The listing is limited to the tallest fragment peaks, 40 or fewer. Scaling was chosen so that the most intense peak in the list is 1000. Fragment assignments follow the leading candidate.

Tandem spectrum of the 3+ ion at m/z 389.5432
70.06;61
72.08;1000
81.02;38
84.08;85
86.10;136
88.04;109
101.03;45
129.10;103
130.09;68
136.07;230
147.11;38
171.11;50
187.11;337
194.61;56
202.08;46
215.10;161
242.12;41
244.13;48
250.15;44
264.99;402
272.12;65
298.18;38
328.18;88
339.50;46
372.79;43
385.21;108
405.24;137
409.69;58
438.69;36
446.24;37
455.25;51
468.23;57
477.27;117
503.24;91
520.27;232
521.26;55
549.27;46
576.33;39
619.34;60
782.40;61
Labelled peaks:
147.11  y1 +K
405.24  y3 +SK(carb)
520.27  y4 +D
619.34  y5 +V
782.40  y6 +Y
215.10  b2 +DV
328.18  b3 +L
385.21  b4 +G
129.10  y1-18
130.09  y1-17
194.61  y3-17^2+
503.24  y4-17
88.04  a1
187.11  a2
72.08  imm(V)
84.08  imm(K-17)
86.10  imm(L/I)
136.07  imm(Y)
Candidate: DVLGYVDSK(carb)K
Match confidence: 90%
Precursor error: +8.4 ppm
Protein: Small ribosomal subunit protein eS4 (rps4E, I3R7P7)
Organism: Haloferax mediterranei
Observed mass: 1165.608 Da
Order taken from the database: D1-V2, S8-K9

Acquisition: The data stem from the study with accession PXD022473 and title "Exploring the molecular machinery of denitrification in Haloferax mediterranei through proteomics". Sample: Haloferax mediterranei ATCC 33500. Sample conditions: strain: R-4 (ATCC 33500); material: membrane fraction (detergent micelles); genotype: wild type; treatment: anaerobic with 50 mM nitrate (denitrifying); time: 6 days anaerobic incubation; medium: 20% salt water with 0.5% yeast extract; extract: Triton X-100 solubilised membrane proteins; method: reversed-phase peptide LC, positive ESI QTOF, Auto MS/MS. Digestion was done with trypsin. Fragmented by CID.